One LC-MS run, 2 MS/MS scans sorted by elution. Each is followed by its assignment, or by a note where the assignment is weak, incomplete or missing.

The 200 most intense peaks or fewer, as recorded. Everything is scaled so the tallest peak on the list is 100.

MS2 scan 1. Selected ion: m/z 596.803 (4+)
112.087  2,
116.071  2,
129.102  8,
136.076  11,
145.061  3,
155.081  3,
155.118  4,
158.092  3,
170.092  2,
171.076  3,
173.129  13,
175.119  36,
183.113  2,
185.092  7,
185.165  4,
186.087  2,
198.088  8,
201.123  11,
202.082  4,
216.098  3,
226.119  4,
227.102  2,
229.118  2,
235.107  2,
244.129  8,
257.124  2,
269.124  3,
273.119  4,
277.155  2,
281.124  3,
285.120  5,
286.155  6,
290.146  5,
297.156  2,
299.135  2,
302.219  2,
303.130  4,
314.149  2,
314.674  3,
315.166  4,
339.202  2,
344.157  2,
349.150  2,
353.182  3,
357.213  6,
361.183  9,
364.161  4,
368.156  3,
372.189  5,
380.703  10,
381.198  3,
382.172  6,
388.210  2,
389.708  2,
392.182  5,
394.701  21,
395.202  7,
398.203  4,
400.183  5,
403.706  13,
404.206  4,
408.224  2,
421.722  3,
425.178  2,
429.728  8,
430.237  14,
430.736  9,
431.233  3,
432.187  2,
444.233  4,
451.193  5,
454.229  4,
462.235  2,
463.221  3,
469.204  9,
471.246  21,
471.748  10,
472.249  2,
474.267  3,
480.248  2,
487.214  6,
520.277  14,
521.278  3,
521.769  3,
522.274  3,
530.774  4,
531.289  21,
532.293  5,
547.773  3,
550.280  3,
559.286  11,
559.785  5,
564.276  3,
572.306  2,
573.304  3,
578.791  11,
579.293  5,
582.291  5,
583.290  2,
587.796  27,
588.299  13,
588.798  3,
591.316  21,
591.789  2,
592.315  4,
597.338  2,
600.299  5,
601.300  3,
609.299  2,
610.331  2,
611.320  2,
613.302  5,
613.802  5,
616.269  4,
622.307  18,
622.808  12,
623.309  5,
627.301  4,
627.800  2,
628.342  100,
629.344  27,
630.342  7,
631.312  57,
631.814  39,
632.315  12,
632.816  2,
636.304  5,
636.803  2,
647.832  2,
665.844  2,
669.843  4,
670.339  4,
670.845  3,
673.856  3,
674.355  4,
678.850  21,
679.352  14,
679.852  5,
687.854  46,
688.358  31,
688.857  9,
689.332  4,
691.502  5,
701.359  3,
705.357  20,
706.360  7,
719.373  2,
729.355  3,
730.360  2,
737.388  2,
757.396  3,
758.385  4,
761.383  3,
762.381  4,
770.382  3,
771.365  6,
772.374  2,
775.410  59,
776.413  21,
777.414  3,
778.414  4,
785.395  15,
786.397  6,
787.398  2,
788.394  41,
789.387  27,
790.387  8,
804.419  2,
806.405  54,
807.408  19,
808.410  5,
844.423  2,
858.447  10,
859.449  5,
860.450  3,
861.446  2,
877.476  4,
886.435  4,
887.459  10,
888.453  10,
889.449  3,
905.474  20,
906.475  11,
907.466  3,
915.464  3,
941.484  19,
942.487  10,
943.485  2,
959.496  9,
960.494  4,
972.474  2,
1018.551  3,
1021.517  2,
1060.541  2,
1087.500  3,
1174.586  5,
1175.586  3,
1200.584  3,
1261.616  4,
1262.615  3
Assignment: none found
Measured neutral mass: 2383.183 Da

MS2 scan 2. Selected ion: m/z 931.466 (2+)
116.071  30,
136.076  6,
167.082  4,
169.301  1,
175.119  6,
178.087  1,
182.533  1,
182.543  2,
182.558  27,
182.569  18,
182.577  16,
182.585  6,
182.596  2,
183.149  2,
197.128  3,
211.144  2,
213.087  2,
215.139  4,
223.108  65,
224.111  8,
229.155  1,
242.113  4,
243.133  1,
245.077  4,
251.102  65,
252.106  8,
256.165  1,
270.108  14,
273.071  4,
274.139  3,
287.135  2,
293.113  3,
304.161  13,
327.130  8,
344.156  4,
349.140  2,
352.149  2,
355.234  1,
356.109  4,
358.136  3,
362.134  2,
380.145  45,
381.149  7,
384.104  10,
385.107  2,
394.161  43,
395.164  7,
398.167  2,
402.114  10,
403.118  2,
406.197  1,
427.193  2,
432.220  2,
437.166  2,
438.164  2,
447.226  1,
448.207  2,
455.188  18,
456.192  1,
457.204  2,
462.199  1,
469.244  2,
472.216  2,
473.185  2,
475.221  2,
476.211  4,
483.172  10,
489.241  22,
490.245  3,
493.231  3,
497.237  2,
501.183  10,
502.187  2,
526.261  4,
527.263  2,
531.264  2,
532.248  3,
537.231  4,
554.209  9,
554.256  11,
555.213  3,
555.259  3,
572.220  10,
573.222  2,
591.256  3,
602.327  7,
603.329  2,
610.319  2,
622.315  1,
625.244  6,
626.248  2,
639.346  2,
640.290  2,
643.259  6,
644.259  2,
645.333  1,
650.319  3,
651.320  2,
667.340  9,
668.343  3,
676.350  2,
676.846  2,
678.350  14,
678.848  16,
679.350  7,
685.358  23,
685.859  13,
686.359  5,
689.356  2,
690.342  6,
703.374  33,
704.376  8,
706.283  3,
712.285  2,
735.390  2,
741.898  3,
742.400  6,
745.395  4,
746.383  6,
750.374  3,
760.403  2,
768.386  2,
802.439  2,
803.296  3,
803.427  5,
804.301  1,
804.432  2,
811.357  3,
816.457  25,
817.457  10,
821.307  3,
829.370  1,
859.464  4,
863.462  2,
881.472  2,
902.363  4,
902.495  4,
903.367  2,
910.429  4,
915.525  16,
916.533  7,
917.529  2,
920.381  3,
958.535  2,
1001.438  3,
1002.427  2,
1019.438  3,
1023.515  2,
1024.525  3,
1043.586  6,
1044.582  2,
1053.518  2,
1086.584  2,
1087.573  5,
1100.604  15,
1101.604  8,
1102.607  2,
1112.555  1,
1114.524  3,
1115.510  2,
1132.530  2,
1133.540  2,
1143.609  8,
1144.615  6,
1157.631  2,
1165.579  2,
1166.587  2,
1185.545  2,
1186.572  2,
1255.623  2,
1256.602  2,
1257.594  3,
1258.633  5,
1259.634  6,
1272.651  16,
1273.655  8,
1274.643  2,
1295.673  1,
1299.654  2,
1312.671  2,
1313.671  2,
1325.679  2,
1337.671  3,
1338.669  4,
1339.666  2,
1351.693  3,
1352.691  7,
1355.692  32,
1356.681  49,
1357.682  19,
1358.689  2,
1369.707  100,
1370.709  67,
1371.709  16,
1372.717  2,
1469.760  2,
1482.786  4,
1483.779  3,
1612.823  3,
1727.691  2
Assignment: SYELPD(+57.02)GQIITIGNER
P(correct): 75%
Next best: none
Measured neutral mass: 1860.917 Da
Matched peaks:
  175.119 y1
  304.161 y2
  475.221 y4
  689.356 y6
  802.439 y7
  915.525 y8
  1043.586 y9
  1100.604 y10
  1272.651 y11
  1369.707 y12
  685.358 y12(2+)
  1482.786 y13
  741.898 y13(2+)
  251.102 b2
  380.145 b3
  493.231 b4
  287.135 y2-NH3
  1255.623 y11-NH3
  1351.693 y12-H2O
  1352.691 y12-NH3
  676.350 y12-H2O(2+)
  676.846 y12-NH3(2+)
  362.134 b3-H2O
  1257.594 b11-NH3
  223.108 a2
  352.149 a3
  327.130 int PD(+57.02)G
  355.234 int QII
  358.136 int D(+57.02)GQ
  406.197 int YEL
  455.188 int PD(+57.02)GQ
  136.076 imm Y
  224.111 a2 iso1
  252.106 b2 iso1
  381.149 b3 iso1
  456.192 int PD(+57.02)GQ iso1
  685.859 y12(2+) iso1
  686.359 y12(2+) iso2
  742.400 y13(2+) iso1
  916.533 y8 iso1
  917.529 y8 iso2
  1044.582 y9 iso1
  1101.604 y10 iso1
  1102.607 y10 iso2
  1273.655 y11 iso1
  1370.709 y12 iso1
  1371.709 y12 iso2
  1372.717 y12 iso3
  1483.779 y13 iso1

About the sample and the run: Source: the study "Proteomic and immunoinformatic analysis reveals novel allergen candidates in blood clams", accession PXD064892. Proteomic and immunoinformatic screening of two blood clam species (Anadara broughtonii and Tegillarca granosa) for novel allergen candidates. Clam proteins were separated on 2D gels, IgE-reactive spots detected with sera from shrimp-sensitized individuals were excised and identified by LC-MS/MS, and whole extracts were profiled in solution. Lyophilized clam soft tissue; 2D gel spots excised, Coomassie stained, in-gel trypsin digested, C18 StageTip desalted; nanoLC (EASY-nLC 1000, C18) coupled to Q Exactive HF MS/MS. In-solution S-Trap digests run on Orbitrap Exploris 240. Protease for the digest: trypsin. Data were collected on Orbitrap Exploris 240.